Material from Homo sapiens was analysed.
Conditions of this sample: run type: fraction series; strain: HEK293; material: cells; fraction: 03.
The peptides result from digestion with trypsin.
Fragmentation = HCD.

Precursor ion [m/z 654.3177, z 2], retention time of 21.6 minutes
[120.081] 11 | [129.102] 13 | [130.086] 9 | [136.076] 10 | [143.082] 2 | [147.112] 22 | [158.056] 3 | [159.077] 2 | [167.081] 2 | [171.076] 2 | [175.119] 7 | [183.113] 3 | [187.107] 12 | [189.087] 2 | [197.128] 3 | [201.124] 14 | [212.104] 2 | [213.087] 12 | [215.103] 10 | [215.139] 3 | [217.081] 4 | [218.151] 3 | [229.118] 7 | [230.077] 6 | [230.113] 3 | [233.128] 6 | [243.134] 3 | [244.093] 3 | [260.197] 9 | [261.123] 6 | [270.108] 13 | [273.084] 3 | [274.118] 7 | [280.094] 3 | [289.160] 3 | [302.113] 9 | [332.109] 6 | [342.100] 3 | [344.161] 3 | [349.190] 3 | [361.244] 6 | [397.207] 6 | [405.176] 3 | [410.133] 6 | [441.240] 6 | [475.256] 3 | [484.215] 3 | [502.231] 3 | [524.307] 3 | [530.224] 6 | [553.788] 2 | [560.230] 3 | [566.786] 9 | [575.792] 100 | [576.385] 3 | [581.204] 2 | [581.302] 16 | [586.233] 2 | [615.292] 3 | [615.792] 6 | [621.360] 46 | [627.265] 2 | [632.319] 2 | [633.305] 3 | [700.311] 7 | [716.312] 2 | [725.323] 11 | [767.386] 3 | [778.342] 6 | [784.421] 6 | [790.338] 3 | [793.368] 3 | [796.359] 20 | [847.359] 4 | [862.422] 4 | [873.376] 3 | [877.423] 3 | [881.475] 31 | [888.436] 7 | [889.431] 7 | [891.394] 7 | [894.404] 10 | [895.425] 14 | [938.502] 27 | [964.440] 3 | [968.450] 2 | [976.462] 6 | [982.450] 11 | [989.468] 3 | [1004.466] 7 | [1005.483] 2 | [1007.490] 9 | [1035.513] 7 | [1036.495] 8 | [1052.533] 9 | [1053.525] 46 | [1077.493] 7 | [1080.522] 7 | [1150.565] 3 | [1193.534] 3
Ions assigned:
y1-H2O: 129.102
y1-NH3: 130.086
immonium Y: 136.076
y1: 147.112
b1: 158.056
int. TL-H2O: 197.128
int. PN[+0.9840]: 213.087
int. TL: 215.139
int. PY-CO: 233.128
y2: 260.197
int. PY: 261.123
int. PN[+0.9840]G: 270.108
y3: 361.244
b4-NH3: 410.133
y7^2: 441.240
int. PYTL: 475.256
y4: 524.307
int. PN[+0.9840]GPY: 530.224
y10-H2O^2: 566.786
y10^2: 575.792
y5: 621.360
y6: 784.421
y7: 881.475
y8: 938.502
y9-H2O: 1035.513
y9-NH3: 1036.495
y9: 1053.525
Potential peptides:
  [+43.0058]-NPN[+0.9840]GPYPYTLK (secure)
Precursor mass error: +1.1 ppm | Protein: Heterogeneous nuclear ribonucleoprotein L (HNRNPL, P14866) | Position in protein: 569-579 | Organism: Homo sapiens | Observed mass: 1306.621 Da